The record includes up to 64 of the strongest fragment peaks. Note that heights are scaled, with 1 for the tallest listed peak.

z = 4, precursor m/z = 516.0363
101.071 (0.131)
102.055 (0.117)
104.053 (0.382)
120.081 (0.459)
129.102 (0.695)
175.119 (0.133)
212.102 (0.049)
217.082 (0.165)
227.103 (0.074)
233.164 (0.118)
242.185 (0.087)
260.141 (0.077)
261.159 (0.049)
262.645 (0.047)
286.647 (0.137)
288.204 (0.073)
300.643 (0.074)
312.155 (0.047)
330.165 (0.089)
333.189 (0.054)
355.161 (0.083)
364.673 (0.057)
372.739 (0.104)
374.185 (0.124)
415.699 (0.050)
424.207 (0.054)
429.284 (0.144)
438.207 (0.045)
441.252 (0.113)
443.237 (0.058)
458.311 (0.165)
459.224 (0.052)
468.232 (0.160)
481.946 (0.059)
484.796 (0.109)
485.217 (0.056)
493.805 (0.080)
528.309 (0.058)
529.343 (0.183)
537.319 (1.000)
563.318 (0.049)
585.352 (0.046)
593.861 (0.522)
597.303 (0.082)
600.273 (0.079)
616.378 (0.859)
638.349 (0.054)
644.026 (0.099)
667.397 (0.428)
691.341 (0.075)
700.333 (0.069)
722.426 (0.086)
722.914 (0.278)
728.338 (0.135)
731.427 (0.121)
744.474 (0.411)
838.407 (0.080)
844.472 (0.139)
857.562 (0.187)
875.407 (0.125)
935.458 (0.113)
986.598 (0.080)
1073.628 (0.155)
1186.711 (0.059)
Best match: MKNPEQFLSELKSAGLLR 0.99
Modified residues: none
Elemental formula: C91H153N25O27S
Monoisotopic mass: 2060.1088 Da
Error: +3.5 ppm
Share of listed intensity explained: 80%
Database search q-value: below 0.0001
Observed mass: 2060.116 Da
Residues the ladder does not order: P4-E5, G15-L16
Assigned peaks:
101.071 (0.131) [Q immonium]
102.055 (0.117) [E immonium]
104.053 (0.382) [M immonium]
120.081 (0.459) [F immonium]
129.102 (0.695) [?]
175.119 (0.133) [y_1]
212.102 (0.049) [int NP]
217.082 (0.165) [int SE]
227.103 (0.074) [int PE]
233.164 (0.118) [int FL-28]
242.185 (0.087) [int LK]
260.141 (0.077) [b_2]
261.159 (0.049) [int FL]
262.645 (0.047) [?]
286.647 (0.137) [?]
288.204 (0.073) [y_2]
300.643 (0.074) [b_5^2+]
312.155 (0.047) [int LSE-18]
330.165 (0.089) [int LSE]
333.189 (0.054) [?]
355.161 (0.083) [int PEQ]
364.673 (0.057) [b_6^2+]
372.739 (0.104) [y_7^2+]
374.185 (0.124) [b_3]
415.699 (0.050) [?]
424.207 (0.054) [?]
429.284 (0.144) [y_8^2+]
438.207 (0.045) [b_7^2+]
441.252 (0.113) [?]
443.237 (0.058) [?]
458.311 (0.165) [y_4]
459.224 (0.052) [?]
468.232 (0.160) [?]
481.946 (0.059) [?]
484.796 (0.109) [y_9-18^2+]
485.217 (0.056) [?]
493.805 (0.080) [y_9^2+]
528.309 (0.058) [y_10-18^2+]
529.343 (0.183) [y_5]
537.319 (1.000) [y_10^2+]
563.318 (0.049) [y_15^3+]
585.352 (0.046) [y_11-17^2+]
593.861 (0.522) [y_11^2+]
597.303 (0.082) [?]
600.273 (0.079) [b_5]
616.378 (0.859) [y_6]
638.349 (0.054) [?]
644.026 (0.099) [y_17^3+]
667.397 (0.428) [y_12^2+]
691.341 (0.075) [?]
700.333 (0.069) [?]
722.426 (0.086) [y_13-18^2+]
722.914 (0.278) [y_13-17^2+]
728.338 (0.135) [b_6]
731.427 (0.121) [y_13^2+]
744.474 (0.411) [y_7]
838.407 (0.080) [?]
844.472 (0.139) [y_15^2+]
857.562 (0.187) [y_8]
875.407 (0.125) [b_7]
935.458 (0.113) [?]
986.598 (0.080) [y_9]
1073.628 (0.155) [y_10]
1186.711 (0.059) [y_11]

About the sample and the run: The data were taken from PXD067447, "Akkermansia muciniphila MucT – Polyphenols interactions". The sample was sourced from Akkermansia muciniphila ATCC BAA-835. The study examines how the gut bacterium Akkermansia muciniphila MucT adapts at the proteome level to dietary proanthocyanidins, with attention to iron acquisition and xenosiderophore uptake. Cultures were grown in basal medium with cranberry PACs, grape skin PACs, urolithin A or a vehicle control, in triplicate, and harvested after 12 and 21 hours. Conditions of this sample: strain: MucT (ATCC BAA-835); material: cells; medium: basal medium; treatment: vehicle control; time: 21 h. Digestion of the proteins employed trypsin. Spectra were recorded on Orbitrap Exploris 480 using HCD fragmentation.